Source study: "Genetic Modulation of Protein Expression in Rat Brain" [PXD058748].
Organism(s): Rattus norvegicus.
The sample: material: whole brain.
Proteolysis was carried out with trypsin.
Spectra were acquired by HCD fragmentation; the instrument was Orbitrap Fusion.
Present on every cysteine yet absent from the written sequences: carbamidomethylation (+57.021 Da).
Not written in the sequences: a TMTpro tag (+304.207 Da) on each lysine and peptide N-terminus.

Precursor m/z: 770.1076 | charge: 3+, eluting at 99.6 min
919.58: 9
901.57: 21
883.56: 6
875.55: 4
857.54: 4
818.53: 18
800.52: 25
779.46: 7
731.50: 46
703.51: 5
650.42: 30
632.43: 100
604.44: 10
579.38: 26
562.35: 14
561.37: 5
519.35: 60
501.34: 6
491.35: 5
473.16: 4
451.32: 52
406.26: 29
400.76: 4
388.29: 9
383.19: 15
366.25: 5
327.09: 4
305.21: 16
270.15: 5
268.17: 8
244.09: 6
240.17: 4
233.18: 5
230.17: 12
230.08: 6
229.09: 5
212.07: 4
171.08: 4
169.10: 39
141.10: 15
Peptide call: TLLVSTPAVDNNEAQK - almost certain
Theoretical neutral mass: 2307.2931 Da
Intensity explained: 90%
Precursor neutral mass: 2307.301 Da
Order not shown by the fragments: P7-N12
Peak labels:
141.10: PA-CO internal
169.10: PA internal
229.09: NN internal
230.08: DN internal
244.09: NE internal
268.17: PAV internal
270.15: TPA internal
305.21: whole tag
383.19: PAVD internal
406.26: b1
451.32: y1
473.16: DNNE internal
491.35: a2
501.34: b2-H2O
519.35: b2
561.37: y2-H2O
562.35: y2-NH3
579.38: y2
604.44: a3
632.43: b3
650.42: y3
703.51: a4
731.50: b4
779.46: y4
800.52: b5-H2O
818.53: b5
901.57: b6-H2O
919.58: b6